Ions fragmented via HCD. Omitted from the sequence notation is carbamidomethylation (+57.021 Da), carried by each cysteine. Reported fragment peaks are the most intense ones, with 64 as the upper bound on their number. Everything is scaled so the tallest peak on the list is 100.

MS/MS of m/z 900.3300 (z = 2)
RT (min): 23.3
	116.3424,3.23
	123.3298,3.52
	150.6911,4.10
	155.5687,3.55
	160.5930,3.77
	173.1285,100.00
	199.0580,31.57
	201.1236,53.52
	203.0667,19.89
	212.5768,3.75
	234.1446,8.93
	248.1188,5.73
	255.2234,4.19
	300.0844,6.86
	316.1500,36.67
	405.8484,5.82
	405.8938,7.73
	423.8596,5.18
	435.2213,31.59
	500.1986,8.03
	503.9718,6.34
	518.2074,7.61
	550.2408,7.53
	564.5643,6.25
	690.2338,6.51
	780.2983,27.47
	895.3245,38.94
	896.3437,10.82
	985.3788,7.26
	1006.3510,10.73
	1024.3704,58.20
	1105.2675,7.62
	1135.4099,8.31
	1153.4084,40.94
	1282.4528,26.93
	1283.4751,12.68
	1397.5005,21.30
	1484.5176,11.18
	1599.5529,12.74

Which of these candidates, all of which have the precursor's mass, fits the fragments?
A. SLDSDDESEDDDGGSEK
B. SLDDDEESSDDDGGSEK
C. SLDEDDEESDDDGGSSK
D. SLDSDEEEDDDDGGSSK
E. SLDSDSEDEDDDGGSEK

(D)
b and y ions matched to peaks: 7 for A, 4 for B, 9 for C, 15 for D and 7 for E.

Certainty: almost certain
Explained peaks: 173.1285 a(2)+, 201.1236 b(2)+, 203.0667 int. DS, 234.1446 y(2)+, 316.1500 b(3)+, 435.2213 y(5)+, 500.1986 b(5)-H2O+, 518.2074 b(5)+, 550.2408 y(6)+, 690.2338 y(13)-H2O++, 780.2983 y(8)+, 895.3245 y(9)+, 1006.3510 y(10)-H2O+, 1024.3704 y(10)+, 1135.4099 b(10)+, 1153.4084 y(11)+, 1282.4528 y(12)+, 1397.5005 y(13)+, 1484.5176 y(14)+, 1599.5529 y(15)+